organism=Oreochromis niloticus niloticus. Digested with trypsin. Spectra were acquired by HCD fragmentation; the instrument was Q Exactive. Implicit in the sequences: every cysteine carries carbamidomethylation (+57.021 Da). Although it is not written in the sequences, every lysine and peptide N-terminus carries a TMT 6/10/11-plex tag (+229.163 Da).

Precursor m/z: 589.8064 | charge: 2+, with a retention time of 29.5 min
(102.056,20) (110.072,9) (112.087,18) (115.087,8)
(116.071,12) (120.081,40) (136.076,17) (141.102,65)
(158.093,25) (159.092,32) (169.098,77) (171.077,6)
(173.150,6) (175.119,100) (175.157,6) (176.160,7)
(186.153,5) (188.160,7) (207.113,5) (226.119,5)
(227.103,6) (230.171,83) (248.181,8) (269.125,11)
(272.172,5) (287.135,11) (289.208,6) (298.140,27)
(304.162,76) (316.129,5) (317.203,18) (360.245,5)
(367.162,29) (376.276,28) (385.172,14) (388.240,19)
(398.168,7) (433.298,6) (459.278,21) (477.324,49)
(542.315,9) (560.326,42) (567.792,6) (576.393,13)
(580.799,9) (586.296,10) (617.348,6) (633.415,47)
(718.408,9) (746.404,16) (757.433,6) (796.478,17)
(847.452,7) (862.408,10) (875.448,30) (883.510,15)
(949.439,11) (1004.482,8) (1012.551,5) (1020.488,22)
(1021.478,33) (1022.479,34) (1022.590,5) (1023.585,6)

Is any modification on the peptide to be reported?
None.

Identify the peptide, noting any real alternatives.
- SAATWEER [99%]

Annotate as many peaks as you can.
mz,ion
175.12,y1
304.16,y2
862.41,y7
317.20,b1
388.24,b2
459.28,b3
560.33,b4
746.40,b5
875.45,b6
1004.48,b7
158.09,y1-NH3
287.14,y2-NH3
542.32,b4-H2O
289.21,a1
360.25,a2
718.41,a5
847.45,a6
580.80,precursor-H2O²⁺
102.06,Imm-E
112.09,Imm-R-NH3
159.09,Imm-W
230.17,cleaved tag

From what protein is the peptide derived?
Spectrin beta chain (SPTBN1, I3KE46), residues 2069 to 2076.

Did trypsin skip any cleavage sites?
None.

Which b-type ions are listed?
b1, b2, b3, b4, b5, b6 and b7.